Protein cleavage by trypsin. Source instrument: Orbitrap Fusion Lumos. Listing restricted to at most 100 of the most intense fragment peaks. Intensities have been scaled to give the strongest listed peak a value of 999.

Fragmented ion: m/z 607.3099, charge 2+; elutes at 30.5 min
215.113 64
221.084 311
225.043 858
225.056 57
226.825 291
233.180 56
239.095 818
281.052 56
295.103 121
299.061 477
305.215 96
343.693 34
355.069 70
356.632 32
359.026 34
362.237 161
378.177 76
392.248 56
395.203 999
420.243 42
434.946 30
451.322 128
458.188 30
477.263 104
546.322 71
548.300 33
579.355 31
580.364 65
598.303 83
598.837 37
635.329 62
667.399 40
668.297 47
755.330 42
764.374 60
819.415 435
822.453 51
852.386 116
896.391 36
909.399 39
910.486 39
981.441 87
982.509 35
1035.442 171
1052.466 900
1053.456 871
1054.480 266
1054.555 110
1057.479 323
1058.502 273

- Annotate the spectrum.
  - 395.203: y3 +YGR
- 668.297: y6 +GTD
- 755.330: y7 +S
- 852.386: y8 +P
- 362.237: b1 +[TMTpro]-G
- 546.322: b3 +PS
- 819.415: b6 +GTD
- 215.113: y2-NH3
- 598.303: precursor-H2O(2+)
- 458.188: internal-PSGTD
- 305.215: cleaved tag

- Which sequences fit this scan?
  [TMTpro]-GPSGTDYGR (fairly confident)